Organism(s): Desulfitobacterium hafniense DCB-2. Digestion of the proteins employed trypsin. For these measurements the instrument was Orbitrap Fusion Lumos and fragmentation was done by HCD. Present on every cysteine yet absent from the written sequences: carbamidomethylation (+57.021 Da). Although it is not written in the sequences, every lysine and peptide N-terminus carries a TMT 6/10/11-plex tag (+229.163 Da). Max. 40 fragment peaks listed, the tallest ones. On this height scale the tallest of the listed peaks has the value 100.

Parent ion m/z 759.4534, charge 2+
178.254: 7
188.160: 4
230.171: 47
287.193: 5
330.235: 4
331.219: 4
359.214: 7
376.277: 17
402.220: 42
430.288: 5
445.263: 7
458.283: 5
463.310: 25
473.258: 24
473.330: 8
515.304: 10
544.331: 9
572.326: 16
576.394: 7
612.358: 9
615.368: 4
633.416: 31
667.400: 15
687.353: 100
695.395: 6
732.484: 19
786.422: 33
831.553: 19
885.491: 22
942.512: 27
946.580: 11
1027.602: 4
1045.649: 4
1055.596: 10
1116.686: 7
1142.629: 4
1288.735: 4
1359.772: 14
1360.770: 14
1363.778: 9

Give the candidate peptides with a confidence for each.
GDAVDVVGISK
Estimated probability: 99%

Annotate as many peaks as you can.
230.171: intact tag
287.193: b1
376.277: y1
402.220: b2
445.263: a3
463.310: y2
473.258: b3
544.331: a4
572.326: b4
576.394: y3
633.416: y4
687.353: b5
732.484: y5
786.422: b6
831.553: y6
885.491: b7
942.512: b8
946.580: y7
1027.602: a9
1045.649: y8
1055.596: b9
1116.686: y9
1142.629: b10

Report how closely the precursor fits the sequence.
Using the theoretical m/z of 759.4506, one obtains an error of +3.7 ppm.